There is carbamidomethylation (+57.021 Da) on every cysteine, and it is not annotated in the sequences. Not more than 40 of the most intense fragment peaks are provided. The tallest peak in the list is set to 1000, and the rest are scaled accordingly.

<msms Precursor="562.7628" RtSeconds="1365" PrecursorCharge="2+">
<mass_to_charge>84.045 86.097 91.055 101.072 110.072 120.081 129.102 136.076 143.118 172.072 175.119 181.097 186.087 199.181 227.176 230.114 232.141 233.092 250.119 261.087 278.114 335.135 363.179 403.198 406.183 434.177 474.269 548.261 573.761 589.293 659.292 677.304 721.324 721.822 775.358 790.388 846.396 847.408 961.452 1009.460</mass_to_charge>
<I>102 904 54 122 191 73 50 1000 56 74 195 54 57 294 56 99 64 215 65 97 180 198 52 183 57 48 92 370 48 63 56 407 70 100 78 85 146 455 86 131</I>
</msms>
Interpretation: YNGLEGQMGR, probability 99%
Mods: none | Elemental formula: C46H73N15O16S | Stretches of unproven order: G6-Q7
Peak labels: 84.05 E-H2O immonium; 86.10 L/I immonium; 101.07 Q immonium; 136.08 Y immonium; 172.07 NG internal; 175.12 y1; 186.09 GQ internal; 232.14 y2; 250.12 a2; 261.09 b2-NH3; 278.11 b2; 335.14 b3; 363.18 y3; 548.26 y5; 659.29 y6-H2O; 677.30 y6; 790.39 y7; 847.41 y8; 961.45 y9
Another precursor seems to contribute: LIQGQHYAADDVAER/3 at m/z 562.61, with 227.18 b2; 474.27 y4; 589.29 y5; 775.36 y7; 846.40 y8; 1009.46 y9

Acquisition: Protease: trypsin. The data were collected using HCD fragmentation.